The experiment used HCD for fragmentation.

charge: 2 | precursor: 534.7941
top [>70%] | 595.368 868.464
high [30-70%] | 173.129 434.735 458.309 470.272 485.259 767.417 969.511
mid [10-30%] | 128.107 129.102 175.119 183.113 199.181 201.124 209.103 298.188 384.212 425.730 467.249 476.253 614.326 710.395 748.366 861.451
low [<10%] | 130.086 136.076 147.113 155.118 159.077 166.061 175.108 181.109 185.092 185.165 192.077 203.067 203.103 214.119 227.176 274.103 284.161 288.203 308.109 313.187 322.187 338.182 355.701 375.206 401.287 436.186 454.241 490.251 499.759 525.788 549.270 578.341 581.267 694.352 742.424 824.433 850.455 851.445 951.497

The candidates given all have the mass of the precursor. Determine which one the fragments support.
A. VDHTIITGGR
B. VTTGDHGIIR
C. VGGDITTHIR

Final answer: B, VTTGDHGIIR. The number of matched b and y ions is 3 for A, 15 for B and 5 for C.

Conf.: 0.99
Peak identities:
868.464  y8
595.368  y5
485.259  y9(2+)
434.735  y8(2+)
767.417  y7
458.309  y4
173.129  a2
969.511  y9
175.119  y1
384.212  y7(2+)
298.188  y5(2+)
425.730  y8-H2O(2+)
201.124  b2
710.395  y6
183.113  b2-H2O
476.253  y9-H2O(2+)
199.181  int II-CO
355.701  y6(2+)
159.077  int TG
203.103  int TT
401.287  y3
288.203  y2
175.108  int TT-CO
227.176  int II
850.455  y8-H2O
851.445  y8-NH3
284.161  b3-H2O
525.788  prec-H2O(2+)
951.497  y9-H2O
185.092  int TT-H2O
274.103  int TGD
375.206  y7-H2O(2+)
578.341  y5-NH3